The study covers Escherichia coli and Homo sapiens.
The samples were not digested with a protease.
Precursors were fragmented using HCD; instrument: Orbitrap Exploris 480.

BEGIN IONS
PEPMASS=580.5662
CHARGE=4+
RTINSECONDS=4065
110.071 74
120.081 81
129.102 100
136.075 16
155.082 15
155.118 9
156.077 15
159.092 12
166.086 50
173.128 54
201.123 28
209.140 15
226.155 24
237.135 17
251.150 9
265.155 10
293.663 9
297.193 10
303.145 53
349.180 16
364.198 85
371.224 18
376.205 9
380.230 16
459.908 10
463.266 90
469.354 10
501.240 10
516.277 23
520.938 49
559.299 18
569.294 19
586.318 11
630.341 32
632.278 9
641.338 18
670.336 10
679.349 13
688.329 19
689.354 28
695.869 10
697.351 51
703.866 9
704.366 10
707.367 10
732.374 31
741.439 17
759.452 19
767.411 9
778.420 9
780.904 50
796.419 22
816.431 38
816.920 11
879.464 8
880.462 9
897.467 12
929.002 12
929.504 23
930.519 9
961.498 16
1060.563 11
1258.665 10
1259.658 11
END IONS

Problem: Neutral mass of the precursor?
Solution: Mass (neutral) 2318.236 Da, computed as (m/z − 1.00728) × 4.

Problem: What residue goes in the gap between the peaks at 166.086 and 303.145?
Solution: The observed gap, 137.059, agrees with the residue mass of histidine (H), 137.059.

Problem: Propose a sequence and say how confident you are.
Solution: [+42.0106]-ALHVPKAPGFAQMLKEGAKHF
Reliability: near certain, 99%

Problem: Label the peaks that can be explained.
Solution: 110.071 imm. H; 120.081 imm. F; 155.082 PG internal; 166.086 y1; 209.140 HV-28 internal; 226.155 PK internal; 237.135 HV internal; 251.150 LH internal; 297.193 PKA internal; 303.145 y2; 364.198 b3; 371.224 b7-18(2+); 380.230 b7(2+); 463.266 b4; 520.938 y14(3+); 559.299 y5; 670.336 y6-18; 695.869 b13(2+); 703.866 y12(2+); 704.366 y12(2+) M+1; 732.374 y13(2+); 741.439 b7-18; 759.452 b7; 780.904 y14(2+); 816.431 y7; 880.462 y16(2+); 929.002 y17(2+); 929.504 y17(2+) M+1; 1060.563 y9; 1259.658 y11

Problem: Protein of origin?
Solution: T-complex protein 1 subunit theta (CCT8, P50990, Homo sapiens), residues 2 to 22.